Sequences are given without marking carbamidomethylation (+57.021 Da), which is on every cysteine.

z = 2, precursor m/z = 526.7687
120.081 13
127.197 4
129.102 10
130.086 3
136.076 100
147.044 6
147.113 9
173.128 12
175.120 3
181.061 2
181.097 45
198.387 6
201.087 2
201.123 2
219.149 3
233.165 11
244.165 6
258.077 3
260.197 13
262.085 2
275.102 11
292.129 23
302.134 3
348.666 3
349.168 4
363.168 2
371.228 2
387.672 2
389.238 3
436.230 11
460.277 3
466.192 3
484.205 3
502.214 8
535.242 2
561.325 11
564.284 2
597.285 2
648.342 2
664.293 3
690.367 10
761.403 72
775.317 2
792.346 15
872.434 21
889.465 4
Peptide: YQAETAELK
Confidence in the match: very strong
Lower-ranked matches: none in contention
Modifications: none | Chemical formula: C46H73N11O17 | Precursor mass error: +4.0 ppm | Share of listed intensity explained: 66% | Protein match: Rootletin (CROCC, A0A2B4S4W2) | Protein positions: 1166-1174 | Taxon: Stylophora pistillata | Neutral mass: 1051.523 Da | Stretches of unproven order: none
Peak labels:
129.102,y1-H2O
130.086,y1-NH3
136.076,Y immonium
147.113,y1
201.087,internal-AE
260.197,y2
275.102,b2-NH3
292.129,b2
302.134,internal-AET
363.168,b3
371.228,y3-H2O
389.238,y3
436.230,y8-H2O^2
460.277,y4
561.325,y5
664.293,b6
690.367,y6
761.403,y7
775.317,b7-H2O
872.434,y8-NH3
889.465,y8

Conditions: Sample species: Stylophora pistillata. Experimental condition: material: whole body tissue; treatment: seawater pCO2 ~480 ppm (control); time: 62 days; medium: seawater at 28 C; method: Q Exactive HF, label-free. Enzyme: trypsin. Dissociation method: HCD.